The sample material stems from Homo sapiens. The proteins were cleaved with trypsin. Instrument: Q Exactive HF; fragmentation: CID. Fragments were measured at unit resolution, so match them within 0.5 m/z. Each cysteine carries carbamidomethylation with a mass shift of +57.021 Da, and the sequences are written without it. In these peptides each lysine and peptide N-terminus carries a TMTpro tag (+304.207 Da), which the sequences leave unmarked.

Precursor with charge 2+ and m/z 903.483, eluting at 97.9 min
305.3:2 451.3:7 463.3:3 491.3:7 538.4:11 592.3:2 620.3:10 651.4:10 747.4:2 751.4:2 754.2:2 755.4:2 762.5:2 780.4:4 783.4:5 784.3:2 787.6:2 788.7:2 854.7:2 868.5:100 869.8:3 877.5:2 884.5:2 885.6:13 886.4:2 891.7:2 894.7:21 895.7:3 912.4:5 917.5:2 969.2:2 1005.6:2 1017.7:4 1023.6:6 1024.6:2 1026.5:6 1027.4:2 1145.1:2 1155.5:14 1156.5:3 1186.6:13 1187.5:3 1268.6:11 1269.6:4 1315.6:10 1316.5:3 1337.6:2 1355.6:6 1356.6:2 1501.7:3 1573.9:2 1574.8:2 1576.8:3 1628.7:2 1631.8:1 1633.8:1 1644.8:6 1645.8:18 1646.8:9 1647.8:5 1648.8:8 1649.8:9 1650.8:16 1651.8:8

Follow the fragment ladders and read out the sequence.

Taking the precursor at m/z 903.483 with its charge of 2+, we get a neutral mass of 1804.951 Da.

Reading the y ions from the C-terminus, with water plus a proton (19.018) as the start:
y1 451.3: +432.3 = K(+304.21)
y2 538.4: +87.1 = S
y3 651.4: +113.0 = L/I
y4 780.4: +129.0 = E
y6 1023.6: +243.2 = a gap that fits D + Q, or E + N, or G + W, or R + S (order open)
y7 1186.6: +163.0 = Y
y8 1315.6: +129.0 = E
Step from the last y ion to MH+: 490.4 = W with the terminal +304.21

b ions, from the N-terminus, starting at a proton (1.007):
b1 491.3: +490.3 = W with the terminal +304.21
b2 620.3: +129.0 = E
b3 783.4: +163.1 = Y
b4 912.4: +129.0 = E
b5 1026.5: +114.1 = N
b6 1155.5: +129.0 = E
b7 1268.6: +113.1 = L/I
b8 1355.6: +87.0 = S
MH+ - H2O - last b ion: 432.3 = K(+304.21)

The peptide that matches is WEYENELSK, with a calculated mass of 1804.949 Da. Telling L from I takes more than these masses.

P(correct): 99%
Marked peaks: y1 = 451.3; y2 = 538.4; y3 = 651.4; y4 = 780.4; y6 = 1023.6; y7 = 1186.6; y8 = 1315.6; b1 = 491.3; b2 = 620.3; b3 = 783.4; b4 = 912.4; b5 = 1026.5; b6 = 1155.5; b7 = 1268.6; b8 = 1355.6; y4-H2O = 762.5; y5-NH3 = 877.5; y6-H2O = 1005.6; b8-H2O = 1337.6; a1 = 463.3; a2 = 592.3; a3 = 755.4; prec-H2O²⁺ = 894.7; b3 13C = 784.3; y6 13C = 1024.6; b5 13C = 1027.4; b6 13C = 1156.5; y7 13C = 1187.5; b7 13C = 1269.6; y8 13C = 1316.5; b8 13C = 1356.6